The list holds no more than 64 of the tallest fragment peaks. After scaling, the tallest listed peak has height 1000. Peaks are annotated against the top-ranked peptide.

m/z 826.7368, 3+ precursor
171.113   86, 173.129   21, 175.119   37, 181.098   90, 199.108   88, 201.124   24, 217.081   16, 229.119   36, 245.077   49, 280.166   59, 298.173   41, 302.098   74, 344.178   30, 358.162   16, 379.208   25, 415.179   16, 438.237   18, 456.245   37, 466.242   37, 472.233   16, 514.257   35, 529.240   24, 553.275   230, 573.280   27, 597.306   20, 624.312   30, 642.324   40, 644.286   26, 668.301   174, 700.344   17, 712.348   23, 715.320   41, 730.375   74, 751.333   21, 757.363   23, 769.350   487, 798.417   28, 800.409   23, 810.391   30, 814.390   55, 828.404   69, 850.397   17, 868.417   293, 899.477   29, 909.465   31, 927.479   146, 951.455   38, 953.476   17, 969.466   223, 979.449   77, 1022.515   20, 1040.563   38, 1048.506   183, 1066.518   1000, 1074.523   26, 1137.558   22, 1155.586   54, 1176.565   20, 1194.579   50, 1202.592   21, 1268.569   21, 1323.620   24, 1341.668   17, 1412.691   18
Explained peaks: 171.113: b2, 173.129: internal-TV-CO, 175.119: y1, 181.098: internal-PT-H2O, 199.108: internal-PT, 201.124: internal-TV, 217.081: internal-TD, 229.119: internal-LD, 245.077: internal-DE, 302.098: internal-DEG, 358.162: internal-LDE, 379.208: y3, 438.237: b5-H2O, 456.245: b5, 466.242: y4, 472.233: internal-WWV, 553.275: y5, 624.312: b6-H2O, 642.324: b6, 668.301: y6, 751.333: y7-H2O, 769.350: y7, 800.409: a7, 810.391: b7-H2O, 828.404: b7, 868.417: y8, 899.477: a8, 909.465: b8-H2O, 927.479: b8, 951.455: y9-H2O, 969.466: y9, 1040.563: b9, 1048.506: y10-H2O, 1066.518: y10, 1137.558: y11, 1155.586: b10, 1176.565: y12-H2O, 1194.579: y12, 1323.620: y13, 1412.691: b13
Sequences that fit:
- IGLGDWWVLDEGAPTVTDSSGFR (99%)
Molecular formula: C112H164N28O36; Calculated mass: 2477.1863 Da; Error: +0.9 ppm; Bonds covered: 18 of 22; Source protein: AMP-activated protein kinase glycogen-binding domain-containing protein (SMACR_07073, A0A8S8ZLW7); Protein's organism: Sordaria macrospora; Observed mass: 2477.189 Da; Order taken from the database: I1-G2, L3-D5, G21-F22

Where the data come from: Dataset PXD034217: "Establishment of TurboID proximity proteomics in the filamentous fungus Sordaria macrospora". The sample derives from Sordaria macrospora. The sample: material: mycelium; medium: Sordaria Westergaard's medium with 50 nM biotin and 40 mg/L arginine; time: 4 days growth; treatment: biotin boost 10 µM, 30 min; extract: biotin affinity purification (Strep-Tactin). The protease used was trypsin. Instrument = Q Exactive HF. Note that fragments of known charge are reported as if singly charged.